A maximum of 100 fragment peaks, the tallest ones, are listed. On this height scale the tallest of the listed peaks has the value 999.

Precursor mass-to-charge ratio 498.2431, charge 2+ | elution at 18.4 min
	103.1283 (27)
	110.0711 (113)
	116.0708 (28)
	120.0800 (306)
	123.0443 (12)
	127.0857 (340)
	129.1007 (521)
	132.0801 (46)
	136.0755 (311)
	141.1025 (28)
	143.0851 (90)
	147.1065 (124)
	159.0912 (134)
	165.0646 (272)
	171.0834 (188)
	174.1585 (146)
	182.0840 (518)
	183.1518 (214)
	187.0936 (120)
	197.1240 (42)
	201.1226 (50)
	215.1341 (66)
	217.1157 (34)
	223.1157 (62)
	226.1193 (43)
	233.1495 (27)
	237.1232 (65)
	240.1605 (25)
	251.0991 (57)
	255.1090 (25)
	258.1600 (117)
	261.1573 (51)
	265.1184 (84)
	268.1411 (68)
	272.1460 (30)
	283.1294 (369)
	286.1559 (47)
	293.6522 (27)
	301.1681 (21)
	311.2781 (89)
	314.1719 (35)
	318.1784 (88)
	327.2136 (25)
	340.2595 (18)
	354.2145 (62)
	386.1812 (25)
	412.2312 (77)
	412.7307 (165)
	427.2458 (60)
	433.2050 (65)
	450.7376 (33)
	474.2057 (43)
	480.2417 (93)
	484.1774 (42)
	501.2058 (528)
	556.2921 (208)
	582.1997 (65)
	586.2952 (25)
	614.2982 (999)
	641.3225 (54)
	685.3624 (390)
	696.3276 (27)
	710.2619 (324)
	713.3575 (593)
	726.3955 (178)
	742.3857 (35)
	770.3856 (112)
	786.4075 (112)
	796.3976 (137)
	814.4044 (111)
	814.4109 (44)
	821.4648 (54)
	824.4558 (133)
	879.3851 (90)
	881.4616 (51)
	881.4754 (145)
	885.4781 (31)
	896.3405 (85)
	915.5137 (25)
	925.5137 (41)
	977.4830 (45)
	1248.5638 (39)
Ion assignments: y1 182.08, y2 283.13, b3 386.18, b4 501.21, b5 614.30, b6 713.36, b7 814.40, y2-H2O 265.12, b2-NH3 255.11, b4-NH3 484.18, b6-NH3 696.33, b7-H2O 796.40, a5 586.30, a6 685.36, a7 786.41, imm. Y 136.08
Candidate peptides: {"DRNDIVTY": 0.50, "DRNDLVTY": 0.50}
Precursor neutral mass: 994.472 Da

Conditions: Proteins were subjected to digestion with trypsin.